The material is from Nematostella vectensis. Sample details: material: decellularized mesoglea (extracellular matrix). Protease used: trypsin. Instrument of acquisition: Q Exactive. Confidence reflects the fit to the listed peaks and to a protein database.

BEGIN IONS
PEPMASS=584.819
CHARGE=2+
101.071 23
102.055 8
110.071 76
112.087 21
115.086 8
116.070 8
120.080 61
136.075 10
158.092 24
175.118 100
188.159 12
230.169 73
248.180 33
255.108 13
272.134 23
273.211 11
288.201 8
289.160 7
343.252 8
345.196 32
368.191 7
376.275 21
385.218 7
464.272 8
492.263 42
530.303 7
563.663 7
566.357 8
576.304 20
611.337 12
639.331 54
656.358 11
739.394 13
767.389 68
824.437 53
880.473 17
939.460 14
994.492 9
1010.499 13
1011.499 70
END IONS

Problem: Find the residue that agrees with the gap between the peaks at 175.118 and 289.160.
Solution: Measured gap 114.042 versus residue mass 114.043: a match to asparagine (N).

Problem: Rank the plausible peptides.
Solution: [TMT6plex]-DFFQLNR
Probability: 99%
Runners-up: none

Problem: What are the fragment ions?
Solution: y1 = 175.12, y2 = 289.16, y4 = 530.30, y6 = 824.44, b1 = 345.20, b2 = 492.26, b3 = 639.33, b4 = 767.39, b5 = 880.47, y1-NH3 = 158.09, y2-NH3 = 272.13, y3-NH3 = 385.22, a2 = 464.27, a3 = 611.34, a4 = 739.39, precursor-NH3^2 = 576.30, immonium Q = 101.07, immonium R-NH3 = 112.09, immonium F = 120.08, tag ion = 230.17

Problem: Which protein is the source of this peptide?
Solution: Endosomal/lysosomal proton channel TMEM175 (NEMVEDRAFT_v1g244271, A7SCC1), residues 9 to 15; the same sequence is also encoded elsewhere (other genes: 1).

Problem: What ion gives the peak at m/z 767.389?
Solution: That's b4 at m/z 767.389, in other words the first 4 residues (DFFQ), charge 1+.